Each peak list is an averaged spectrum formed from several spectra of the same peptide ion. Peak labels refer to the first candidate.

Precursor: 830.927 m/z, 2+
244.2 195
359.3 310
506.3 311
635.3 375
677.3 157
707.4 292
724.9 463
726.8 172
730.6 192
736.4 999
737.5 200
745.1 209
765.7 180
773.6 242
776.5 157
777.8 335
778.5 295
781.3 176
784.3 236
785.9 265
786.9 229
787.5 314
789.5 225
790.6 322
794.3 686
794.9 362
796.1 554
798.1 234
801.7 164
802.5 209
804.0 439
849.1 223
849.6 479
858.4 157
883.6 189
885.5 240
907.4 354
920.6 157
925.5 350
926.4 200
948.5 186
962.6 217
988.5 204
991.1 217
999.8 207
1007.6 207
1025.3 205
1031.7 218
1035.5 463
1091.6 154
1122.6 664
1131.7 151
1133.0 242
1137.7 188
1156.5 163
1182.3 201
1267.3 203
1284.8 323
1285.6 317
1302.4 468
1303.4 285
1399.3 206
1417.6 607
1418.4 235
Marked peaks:
ion	m/z
y6	736.4
y10	1122.6
b12	1417.6
y7	849.6
y12 2+	724.9
y9	1035.5
y5	635.3
b8	925.5
y11	1285.6
y4	506.3
y3	359.3
b12 iso1	1418.4
b8 iso1	926.4
y6 iso1	737.5
y2	244.2
y8	948.5
y13 2+	781.3
Best hit: VLYYSSVLTEFDPK, very strong, 99%
Modified residues: none
Monoisotopic mass: 1659.8396 Da
Intensity explained: 36%
Source protein: Putative zinc protease mug138 (mug138, O14077)
Protein positions: 410-423
Organism: Schizosaccharomyces pombe
Residues whose order the peaks leave open: P13-K14

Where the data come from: organism=Schizosaccharomyces pombe. Peptide fragmentation: CID. Fragments were measured at unit resolution, so match them within 0.5 m/z.